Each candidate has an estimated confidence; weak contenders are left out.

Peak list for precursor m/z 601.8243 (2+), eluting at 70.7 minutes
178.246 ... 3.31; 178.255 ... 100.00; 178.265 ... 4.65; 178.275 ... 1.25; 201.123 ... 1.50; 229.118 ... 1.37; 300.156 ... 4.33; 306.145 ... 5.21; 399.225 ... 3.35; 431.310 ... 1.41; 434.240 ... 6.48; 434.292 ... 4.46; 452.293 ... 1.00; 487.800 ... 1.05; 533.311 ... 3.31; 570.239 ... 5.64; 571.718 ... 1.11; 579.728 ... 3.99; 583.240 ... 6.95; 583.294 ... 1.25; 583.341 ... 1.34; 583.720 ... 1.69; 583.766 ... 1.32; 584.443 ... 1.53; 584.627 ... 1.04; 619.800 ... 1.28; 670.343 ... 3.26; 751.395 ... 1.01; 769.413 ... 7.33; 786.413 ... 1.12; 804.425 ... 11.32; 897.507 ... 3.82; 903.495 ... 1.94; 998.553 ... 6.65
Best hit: DLAVGDVVKTW
Confidence in the match: firm
Molecular formula: C55H87N13O17; Calculated mass: 1201.6343 Da; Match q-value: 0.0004; Source protein: Fermitin family homolog 3 (FERMT3, Q86UX7); Protein positions: 582-592; Organism: Homo sapiens; Residues the ladder does not order: D1-L2, G5-V7
Labelled peaks: 306.145 -> y2 | 434.240 -> y3 | 533.311 -> y4 | 804.425 -> y7 | 903.495 -> y8 | 229.118 -> b2 | 300.156 -> b3 | 399.225 -> b4 | 670.343 -> b7 | 769.413 -> b8 | 897.507 -> b9 | 998.553 -> b10 | 786.413 -> y7-18 | 751.395 -> b8-18 | 201.123 -> a2

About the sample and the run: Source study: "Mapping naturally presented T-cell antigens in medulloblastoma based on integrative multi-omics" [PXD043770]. This sample is of Homo sapiens origin. The sample: material: brain tumor tissue; clinical group: medulloblastoma; extract: HLA class I immunoprecipitation (W6/32). Which protease was used? None; the peptides were measured undigested. The spectra come from Orbitrap Fusion Lumos, and fragmentation was by CID.